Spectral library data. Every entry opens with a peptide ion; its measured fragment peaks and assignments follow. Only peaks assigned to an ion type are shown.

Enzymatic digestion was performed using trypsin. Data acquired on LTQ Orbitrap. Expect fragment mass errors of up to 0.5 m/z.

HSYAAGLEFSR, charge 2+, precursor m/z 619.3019
225.00 [5] b2
388.10 [2] b3
409.19 [2] y3
459.00 [2] b4
530.08 [3] b5
538.24 [1] y4
610.49 [100] parent-H2O²⁺
708.31 [5] y6
709.25 [2] y6 iso1
779.34 [4] y7
780.36 [2] y7 iso1
829.29 [1] b8
850.39 [5] y8
851.42 [3] y8 iso1
1013.30 [11] y9
1014.37 [6] y9 iso1
1100.34 [5] y10
1101.34 [3] y10 iso1
Estimated probability: 0.99

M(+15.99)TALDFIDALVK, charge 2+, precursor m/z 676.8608
249.00 [19] b2
320.10 [12] b3
405.09 [5] a4
415.27 [8] b4-H2O
430.33 [9] y4
433.12 [13] b4
530.17 [7] b5-H2O
545.29 [14] y5
548.18 [16] b5
594.44 [4] y11-H2O²⁺
658.65 [31] y6
668.08 [100] parent-H2O²⁺
695.40 [7] b6
790.33 [7] b7-H2O
805.49 [28] y7
806.68 [12] y7 iso1
920.50 [40] y8
921.48 [14] y8 iso1
1033.50 [62] y9
1034.46 [25] y9 iso1
1104.50 [23] y10
1105.56 [17] y10 iso1
1206.33 [13] b11
Estimated probability: 0.99

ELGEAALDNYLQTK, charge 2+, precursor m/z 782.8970
248.26 [19] y2
358.28 [15] y3-H2O
376.26 [34] y3
482.22 [27] b5-H2O
489.28 [34] y4
500.34 [12] b5
571.42 [21] b6
633.59 [12] y11²⁺
652.52 [21] y5
662.10 [23] y12²⁺
666.30 [39] b7-H2O
684.35 [42] b7
773.83 [15] parent-H2O²⁺
799.47 [16] b8
881.47 [100] y7
882.59 [42] y7 iso1
994.54 [91] y8
995.59 [38] y8 iso1
1065.60 [58] y9
1066.60 [40] y9 iso1
1076.49 [19] b10
1077.46 [12] b10 iso1
1136.61 [32] y10
1137.57 [16] y10 iso1
Estimated probability: 0.99

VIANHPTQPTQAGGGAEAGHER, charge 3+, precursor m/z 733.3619
442.13 [18] y9²⁺
498.24 [44] y4
506.10 [21] y11²⁺
535.26 [39] b5
561.41 [22] y12-H2O²⁺
569.20 [49] y5
629.96 [56] b12²⁺
662.77 [38] y20³⁺
669.26 [32] y14²⁺
686.99 [15] b14²⁺
698.21 [47] y6
715.57 [24] b15²⁺
769.44 [21] y7
815.51 [19] b17²⁺
823.55 [19] y17-H2O²⁺
826.44 [27] y8
832.33 [74] y17²⁺
861.31 [53] b8
862.39 [35] b8 iso1
883.33 [45] y9
884.27 [19] y9 iso1
901.02 [23] y18²⁺
940.35 [100] y10
941.41 [57] y10 iso1
948.12 [16] b20²⁺
993.56 [44] y20²⁺
1011.27 [51] y11
1012.27 [41] y11 iso1
Estimated probability: 0.99

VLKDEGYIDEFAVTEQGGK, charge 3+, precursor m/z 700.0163
261.21 [12] y3
389.11 [22] y4
518.06 [57] y5
519.23 [15] y5 iso1
619.19 [100] y6
620.27 [36] y6 iso1
655.12 [24] b11²⁺
718.24 [70] y7
719.29 [22] y7 iso1
740.50 [84] b13²⁺
789.26 [51] y8
790.53 [55] b14²⁺
805.28 [13] b7
855.45 [34] b15²⁺
919.48 [63] b16²⁺
948.03 [53] b17²⁺
976.29 [18] b18²⁺
Estimated probability: 0.99

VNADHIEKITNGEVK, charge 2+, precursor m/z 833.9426
537.31 [14] b5
634.36 [57] y11²⁺
646.75 [9] b12²⁺
647.40 [19] y6
648.31 [7] y6 iso1
650.23 [26] b6
691.97 [8] y12²⁺
711.29 [10] b13²⁺
727.56 [17] y13²⁺
760.28 [16] y7
761.16 [53] b7-H2O or b14²⁺
779.28 [28] b7
780.33 [10] b7 iso1
824.79 [100] parent-H2O²⁺
888.45 [25] y8
907.27 [7] b8
1002.34 [13] b9-H2O
1017.35 [29] y9
1018.34 [17] y9 iso1
1020.46 [11] b9
1121.33 [8] b10
1130.40 [12] y10
1131.44 [9] y10 iso1
1267.47 [14] y11
1268.45 [7] y11 iso1
1421.40 [19] b13
1422.50 [16] b13 iso1
Estimated probability: 0.99